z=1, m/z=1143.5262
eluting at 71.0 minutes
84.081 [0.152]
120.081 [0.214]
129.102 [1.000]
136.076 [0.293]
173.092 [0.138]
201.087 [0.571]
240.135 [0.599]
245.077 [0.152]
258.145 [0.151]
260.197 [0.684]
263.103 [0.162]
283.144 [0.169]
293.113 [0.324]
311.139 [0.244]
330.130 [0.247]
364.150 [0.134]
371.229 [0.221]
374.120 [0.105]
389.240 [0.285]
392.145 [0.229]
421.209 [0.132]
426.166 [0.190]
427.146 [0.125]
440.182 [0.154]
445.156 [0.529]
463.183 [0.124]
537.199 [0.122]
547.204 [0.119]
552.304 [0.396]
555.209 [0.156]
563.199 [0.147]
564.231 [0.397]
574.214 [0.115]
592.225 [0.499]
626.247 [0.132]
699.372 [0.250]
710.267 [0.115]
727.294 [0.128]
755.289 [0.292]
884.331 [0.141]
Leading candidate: AEEDFYEKL
Est. probability: 0.99
Elemental formula: C52H74N10O19 | Explained intensity: 82% | Cleavages seen: 6 of 8 | Protein match: DNA replication licensing factor MCM7 (MCM7, P33993) | Species: Homo sapiens | Stretches of unproven order: A1-E2, K8-L9
Peak annotations:
84.081 [0.152] = Imm-K-NH3
120.081 [0.214] = Imm-F
129.102 [1.000] = n/a
136.076 [0.293] = Imm-Y
173.092 [0.138] = a2
201.087 [0.571] = b2
240.135 [0.599] = EK-H2O internal
245.077 [0.152] = ED internal
258.145 [0.151] = EK internal
260.197 [0.684] = y2
263.103 [0.162] = DF internal
283.144 [0.169] = FY-CO internal
293.113 [0.324] = YE internal
311.139 [0.244] = FY internal
330.130 [0.247] = b3
364.150 [0.134] = n/a
371.229 [0.221] = y3-H2O
374.120 [0.105] = EED internal
389.240 [0.285] = y3
392.145 [0.229] = EDF internal
421.209 [0.132] = YEK internal
426.166 [0.190] = DFY internal
427.146 [0.125] = b4-H2O
440.182 [0.154] = FYE internal
445.156 [0.529] = b4
463.183 [0.124] = n/a
537.199 [0.122] = n/a
547.204 [0.119] = n/a
552.304 [0.396] = y4
555.209 [0.156] = EDFY internal
563.199 [0.147] = n/a
564.231 [0.397] = a5
574.214 [0.115] = b5-H2O
592.225 [0.499] = b5
626.247 [0.132] = n/a
699.372 [0.250] = y5
710.267 [0.115] = n/a
727.294 [0.128] = a6
755.289 [0.292] = b6
884.331 [0.141] = b7

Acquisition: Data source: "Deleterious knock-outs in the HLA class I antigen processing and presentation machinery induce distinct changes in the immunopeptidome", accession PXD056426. The sample was prepared from Homo sapiens. Sample details: strain: HAP1; material: cultured cells; extract: HLA class I immunopeptides (W6/32 immunoprecipitation). No protease was used to prepare these peptides. Acquired on Q Exactive HF with HCD.